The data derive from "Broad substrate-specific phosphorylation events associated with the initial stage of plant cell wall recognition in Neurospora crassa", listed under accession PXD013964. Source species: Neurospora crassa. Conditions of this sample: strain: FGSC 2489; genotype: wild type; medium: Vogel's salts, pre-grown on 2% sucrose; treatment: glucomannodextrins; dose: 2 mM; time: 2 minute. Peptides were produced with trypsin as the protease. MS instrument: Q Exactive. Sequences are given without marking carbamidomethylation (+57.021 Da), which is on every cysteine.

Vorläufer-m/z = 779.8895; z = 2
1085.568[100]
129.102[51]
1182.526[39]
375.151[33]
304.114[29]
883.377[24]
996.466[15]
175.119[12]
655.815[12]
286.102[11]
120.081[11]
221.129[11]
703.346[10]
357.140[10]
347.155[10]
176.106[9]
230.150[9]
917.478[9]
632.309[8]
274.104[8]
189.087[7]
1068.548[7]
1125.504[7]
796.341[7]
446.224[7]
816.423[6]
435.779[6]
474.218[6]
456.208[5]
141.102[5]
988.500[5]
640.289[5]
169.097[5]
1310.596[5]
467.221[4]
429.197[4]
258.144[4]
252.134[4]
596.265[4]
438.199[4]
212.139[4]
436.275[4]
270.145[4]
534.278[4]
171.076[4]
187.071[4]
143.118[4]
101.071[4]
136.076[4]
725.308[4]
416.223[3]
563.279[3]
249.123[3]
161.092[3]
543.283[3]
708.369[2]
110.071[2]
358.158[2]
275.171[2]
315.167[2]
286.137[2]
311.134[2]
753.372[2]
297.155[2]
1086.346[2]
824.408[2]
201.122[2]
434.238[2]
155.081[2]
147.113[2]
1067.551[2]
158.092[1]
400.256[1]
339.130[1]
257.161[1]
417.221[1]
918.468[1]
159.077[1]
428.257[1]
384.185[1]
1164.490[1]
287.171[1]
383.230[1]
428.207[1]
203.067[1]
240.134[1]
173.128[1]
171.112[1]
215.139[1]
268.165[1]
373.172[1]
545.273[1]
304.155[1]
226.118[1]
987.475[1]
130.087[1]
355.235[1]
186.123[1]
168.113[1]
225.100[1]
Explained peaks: y1 +R 175.12, y3 +QN 417.22, y4 +Q 545.27, y5 +S 632.31, y6 +A 703.35, y7 +L 816.42, y8 +T 917.48, y9 +A 988.50, y10 +P 1085.57, y10²⁺ 543.28, b2 +TS 189.09, b3 +D 304.11, b4 +A 375.15, b5 +V 474.22, y1-NH3 158.09, y10-H2O 1067.55, y10-NH3 1068.55, y10-H2O²⁺ 534.28, b2-H2O 171.08, b3-H2O 286.10, b4-H2O 357.14, b5-H2O 456.21, a2 161.09, a4 347.16, a5 446.22, int. PA-CO 141.10, int. AV-CO 143.12, int. AS 159.08, int. PA 169.10, int. AV 171.11, int. DA 187.07, int. SD 203.07, int. TL 215.14, int. PAT-H2O 252.13, int. AVP 268.17, int. PAT 270.15, int. SDA 274.10, int. DAV 286.14, int. SDAV 373.17, int. PATL 383.23, imm Q 101.07
Possible identities:
- TSDAVPATLASQQNR	90%
Calculated monoisotopic mass: 1557.7747 Da; Precursor error: -6.6 ppm; Matched intensity: 53%; From protein: LsmAD domain-containing protein (NCU05400, Q1K8R9)